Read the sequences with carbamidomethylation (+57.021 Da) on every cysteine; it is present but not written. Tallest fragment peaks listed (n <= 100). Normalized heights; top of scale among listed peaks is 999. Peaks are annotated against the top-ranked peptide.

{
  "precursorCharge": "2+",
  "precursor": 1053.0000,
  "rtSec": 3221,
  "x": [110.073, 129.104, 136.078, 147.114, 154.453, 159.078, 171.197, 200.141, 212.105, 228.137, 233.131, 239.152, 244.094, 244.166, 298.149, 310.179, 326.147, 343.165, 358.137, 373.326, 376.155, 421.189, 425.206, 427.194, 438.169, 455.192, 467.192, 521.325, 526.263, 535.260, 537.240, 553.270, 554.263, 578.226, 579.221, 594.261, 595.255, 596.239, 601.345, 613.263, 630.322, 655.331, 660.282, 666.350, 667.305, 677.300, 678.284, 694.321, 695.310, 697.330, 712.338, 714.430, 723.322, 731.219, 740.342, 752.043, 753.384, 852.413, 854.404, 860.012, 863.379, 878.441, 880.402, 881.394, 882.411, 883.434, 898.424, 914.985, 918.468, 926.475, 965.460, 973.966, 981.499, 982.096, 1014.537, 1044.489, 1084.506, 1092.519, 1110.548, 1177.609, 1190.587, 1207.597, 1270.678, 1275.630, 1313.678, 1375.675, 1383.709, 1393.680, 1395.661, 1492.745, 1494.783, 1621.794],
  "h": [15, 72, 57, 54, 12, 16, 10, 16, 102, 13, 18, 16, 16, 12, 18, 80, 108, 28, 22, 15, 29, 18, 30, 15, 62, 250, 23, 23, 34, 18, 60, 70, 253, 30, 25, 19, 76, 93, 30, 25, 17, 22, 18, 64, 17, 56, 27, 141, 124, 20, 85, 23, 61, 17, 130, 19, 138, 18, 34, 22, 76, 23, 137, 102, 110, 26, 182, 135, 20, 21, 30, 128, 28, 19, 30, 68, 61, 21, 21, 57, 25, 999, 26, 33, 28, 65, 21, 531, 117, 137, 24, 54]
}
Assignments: y1 +K 147.114 | y2 +Y 310.179 | y3 +D 425.206 | y4 +Q 553.270 | y5 +L 666.350 | y6 +S 753.384 | y8 +VE 981.499 | y9 +E 1110.548 | y10 +P 1207.597 | y11 +W 1393.680 | y12 +V 1492.745 | y13 +E 1621.794 | y16^2+ +PNN 973.966 | b2 +GT 159.078 | b6 613.263 | b7 +V 712.338 | b8 +W 898.424 | y1-H2O 129.104 | y4-H2O 535.260 | y9-H2O 1092.519 | y11-H2O 1375.675 | y16-NH3^2+ 965.460 | b5-NH3 467.192 | b6-H2O 595.255 | b6-NH3 596.239 | b7-H2O 694.321 | b7-NH3 695.310 | b8-H2O 880.402 | b8-NH3 881.394 | a3 228.137 | precursor-NH3^2+ 1044.489 | int PN 212.105 | int NE 244.094 | int PNN 326.147 | int NEV 343.165 | int NNE 358.137 | int PNNE 455.192 | int PNNEV 554.263 | int PEVESL 655.331 | int PNNEVW 740.342 | imm(Y) 136.078
Leading candidate: GTPNNEVWPEVESLQDYK, almost certain, 99%
Mods: none | Molecular formula: C93H137N23O33 | Monoisotopic mass: 2103.9749 Da | Intensity explained: 73% | Backbone bonds with an ion: 13 of 17 | Protein's organism: Homo sapiens | Precursor neutral mass: 2103.985 Da | Residues whose order the peaks leave open: G1-T2, P3-N5, V11-E12

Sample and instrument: The origin of the sample is Homo sapiens. The peptide ions were fragmented by HCD.